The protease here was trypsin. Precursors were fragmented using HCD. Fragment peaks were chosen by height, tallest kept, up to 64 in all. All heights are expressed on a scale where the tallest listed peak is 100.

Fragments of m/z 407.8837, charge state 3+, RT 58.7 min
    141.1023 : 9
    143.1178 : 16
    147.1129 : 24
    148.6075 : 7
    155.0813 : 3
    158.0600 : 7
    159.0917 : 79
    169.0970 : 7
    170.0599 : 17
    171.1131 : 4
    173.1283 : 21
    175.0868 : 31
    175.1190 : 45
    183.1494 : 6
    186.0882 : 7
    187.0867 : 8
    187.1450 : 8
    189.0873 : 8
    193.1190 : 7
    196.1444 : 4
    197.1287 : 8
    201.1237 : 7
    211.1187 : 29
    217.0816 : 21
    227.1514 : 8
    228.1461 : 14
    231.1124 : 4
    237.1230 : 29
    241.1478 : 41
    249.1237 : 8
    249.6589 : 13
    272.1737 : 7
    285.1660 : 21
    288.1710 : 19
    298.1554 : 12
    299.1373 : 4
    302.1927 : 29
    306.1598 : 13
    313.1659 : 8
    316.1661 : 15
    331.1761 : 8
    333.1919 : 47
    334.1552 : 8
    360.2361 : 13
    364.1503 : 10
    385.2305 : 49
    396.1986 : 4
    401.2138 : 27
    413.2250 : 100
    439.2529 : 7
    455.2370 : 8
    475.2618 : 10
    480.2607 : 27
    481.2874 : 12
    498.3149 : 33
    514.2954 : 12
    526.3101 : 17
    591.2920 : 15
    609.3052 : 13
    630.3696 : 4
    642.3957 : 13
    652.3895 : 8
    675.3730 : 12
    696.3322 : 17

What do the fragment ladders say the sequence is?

Precursor at m/z 407.8837 and 3+, hence neutral mass 1220.629 Da.

y series, C-terminal residue first, counted from water plus a proton (19.018):
y1 147.1129: +128.0951 = K
y2 333.1919: +186.0790 = W
y3 480.2607: +147.0688 = F
y4 609.3052: +129.0445 = E
y5 696.3322: +87.0270 = S
Mass difference, last y ion to MH+: 525.30 = a gap, left open

b series from the N-terminal end, starting value H+ (1.007):
b2 228.1461: +227.1388 = perhaps A + R, or L/I + N, or Q + V (order unknown)
b3 285.1660: +57.0199 = G
b4 413.2250: +128.0590 = Q
b5 526.3101: +113.0851 = L/I

Together the steps give [227.1388]GQLSEFWK, with each open stretch written as its mass. I and L are not distinguished.

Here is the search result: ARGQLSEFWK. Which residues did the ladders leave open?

- AR: calculated 227.138, observed 227.1388
The peptide's calculated mass is 1220.630 Da.

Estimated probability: 0.99
Peak identities:
147.1129  y1
159.0917  imm. W
211.1187  b2-NH3
228.1461  b2
285.1660  b3
313.1659  y7+++
316.1661  y2-NH3
333.1919  y2
364.1503  internal SEF
385.2305  a4
396.1986  b4-NH3
413.2250  b4
480.2607  y3
498.3149  a5
526.3101  b5
591.2920  y4-H2O
609.3052  y4
696.3322  y5